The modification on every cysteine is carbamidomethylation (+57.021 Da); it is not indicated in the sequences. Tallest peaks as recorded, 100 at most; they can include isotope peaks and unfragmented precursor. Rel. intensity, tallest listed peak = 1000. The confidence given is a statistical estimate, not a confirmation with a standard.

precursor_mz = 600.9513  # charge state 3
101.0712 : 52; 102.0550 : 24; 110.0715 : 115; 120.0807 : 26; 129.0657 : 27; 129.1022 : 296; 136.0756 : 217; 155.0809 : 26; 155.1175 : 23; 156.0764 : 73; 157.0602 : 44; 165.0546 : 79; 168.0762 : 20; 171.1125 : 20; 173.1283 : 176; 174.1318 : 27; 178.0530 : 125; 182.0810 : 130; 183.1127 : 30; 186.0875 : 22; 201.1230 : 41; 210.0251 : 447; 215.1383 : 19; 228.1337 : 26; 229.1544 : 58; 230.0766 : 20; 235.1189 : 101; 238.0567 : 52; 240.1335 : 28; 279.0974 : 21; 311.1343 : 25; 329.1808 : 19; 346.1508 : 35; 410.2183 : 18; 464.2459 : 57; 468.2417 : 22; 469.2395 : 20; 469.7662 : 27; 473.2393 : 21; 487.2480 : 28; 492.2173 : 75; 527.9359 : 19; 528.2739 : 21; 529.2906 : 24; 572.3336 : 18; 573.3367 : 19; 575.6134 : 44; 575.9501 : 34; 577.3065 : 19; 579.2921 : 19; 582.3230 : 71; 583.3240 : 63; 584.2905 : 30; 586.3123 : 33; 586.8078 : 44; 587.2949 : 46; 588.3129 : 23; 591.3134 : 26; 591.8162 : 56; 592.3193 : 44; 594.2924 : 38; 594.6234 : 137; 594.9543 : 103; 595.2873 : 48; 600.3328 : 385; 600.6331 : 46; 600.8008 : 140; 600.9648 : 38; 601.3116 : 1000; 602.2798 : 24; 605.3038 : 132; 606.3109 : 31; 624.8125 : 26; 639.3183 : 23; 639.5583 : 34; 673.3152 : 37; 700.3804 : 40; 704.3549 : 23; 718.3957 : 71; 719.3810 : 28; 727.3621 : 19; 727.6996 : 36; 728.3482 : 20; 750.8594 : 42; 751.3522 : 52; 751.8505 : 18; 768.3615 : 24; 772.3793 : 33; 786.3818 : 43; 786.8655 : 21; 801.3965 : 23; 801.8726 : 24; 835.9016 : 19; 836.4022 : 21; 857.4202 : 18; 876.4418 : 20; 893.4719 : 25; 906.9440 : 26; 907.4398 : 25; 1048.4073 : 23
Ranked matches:
#1 HPEQLITGKEDAAN[Deamidated]NY | low, 60%
#2 HPEQLITGKEDAANN[Deamidated]Y | very low, 25%
Too few site-determining ions to place the modification firmly.
Annotation for the first candidate: Q immonium (101.0712), E immonium (102.0550), H immonium (110.0715), Y immonium (136.0756), y1 (182.0810), b2 (235.1189), y2-NH3 (279.0974), b3-H2O (346.1508), b7++ (410.2183), PEQL internal (468.2417), b4 (492.2173), a5 (577.3065), b5-H2O (587.2949), b5 (605.3038), b5 iso1 (606.3109), b11++ (624.8125), b6-H2O (700.3804), b6 (718.3957), b15-H2O++ (801.3965), b15-NH3++ (801.8726), b8 (876.4418)

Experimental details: Sampled organism(s): Homo sapiens. Protease for the digest: chymotrypsin. MS2 spectra: HCD, acquired on Q Exactive Plus.